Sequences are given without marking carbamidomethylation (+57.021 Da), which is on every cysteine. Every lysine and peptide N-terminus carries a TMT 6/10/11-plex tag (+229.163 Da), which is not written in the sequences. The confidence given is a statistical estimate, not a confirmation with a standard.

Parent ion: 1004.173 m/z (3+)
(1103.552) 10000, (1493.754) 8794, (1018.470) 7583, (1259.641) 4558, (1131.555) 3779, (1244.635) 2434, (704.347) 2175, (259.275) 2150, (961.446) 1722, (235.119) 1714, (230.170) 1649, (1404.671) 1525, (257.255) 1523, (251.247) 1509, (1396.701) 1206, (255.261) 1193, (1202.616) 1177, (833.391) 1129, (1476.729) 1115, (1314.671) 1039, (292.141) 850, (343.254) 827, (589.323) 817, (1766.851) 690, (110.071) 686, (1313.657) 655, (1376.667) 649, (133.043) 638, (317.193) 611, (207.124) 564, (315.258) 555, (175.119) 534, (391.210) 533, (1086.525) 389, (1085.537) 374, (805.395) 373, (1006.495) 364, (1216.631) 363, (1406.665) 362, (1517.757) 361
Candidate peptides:
  IMDDEQGLLCIPHGVPTMQSIEAAR 0.99
Modified residues: only the fixed ones; Elemental formula: C125[13C]4H213N34[15N]O41S3; Theoretical neutral mass: 3009.4925 Da; Matched intensity: 87%; Cleavages seen: 17 of 24; Protein: Plasminogen receptor (KT) (MGAL_10B078552, A0A8B6H5B8); Protein positions: 113-137; Taxon: Mytilus galloprovincialis; Measured neutral mass: 3009.497 Da
Fragment matches:
* 175.12 = y1 +R
* 317.19 = y3 +AA
* 1006.50 = y9
* 1103.55 = y10 +P
* 1202.62 = y11 +V
* 1259.64 = y12 +G
* 1396.70 = y13 +H
* 1493.75 = y14 +P
* 1766.85 = y16 +CI
* 343.25 = b1 +I
* 589.32 = b3 +MD
* 704.35 = b4 +D
* 833.39 = b5 +E
* 961.45 = b6 +Q
* 1018.47 = b7 +G
* 1131.56 = b8 +L
* 1244.64 = b9 +L
* 1404.67 = b10 +C
* 1517.76 = b11 +I
* 1085.54 = y10-H2O
* 1086.53 = y10-NH3
* 1476.73 = y14-NH3
* 315.26 = a1
* 805.40 = a5
* 1376.67 = a10
* 207.12 = int(PH-CO)
* 235.12 = int(PH)
* 292.14 = int(PHG)
* 391.21 = int(PHGV)
* 110.07 = imm(H)
* 133.04 = imm(C(cam))
* 230.17 = intact tag

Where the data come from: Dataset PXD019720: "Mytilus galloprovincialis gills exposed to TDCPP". Source organism: Mytilus galloprovincialis. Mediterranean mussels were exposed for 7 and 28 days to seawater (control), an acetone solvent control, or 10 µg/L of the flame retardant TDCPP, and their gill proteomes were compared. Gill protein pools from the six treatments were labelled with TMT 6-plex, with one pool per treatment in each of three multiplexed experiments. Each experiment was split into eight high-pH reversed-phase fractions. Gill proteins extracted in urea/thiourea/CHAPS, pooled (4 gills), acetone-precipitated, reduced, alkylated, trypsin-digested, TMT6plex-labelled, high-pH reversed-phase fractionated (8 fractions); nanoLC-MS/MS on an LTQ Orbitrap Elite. Experimental condition: run type: fraction series; material: gills; mixed conditions: control, solvent control (acetone) and TDCPP 10 µg/L at 7 and 28 days; extract: high pH reversed-phase peptide fraction; fraction: fraction 5. The sample was digested using trypsin. Instrument of acquisition: LTQ Orbitrap Elite.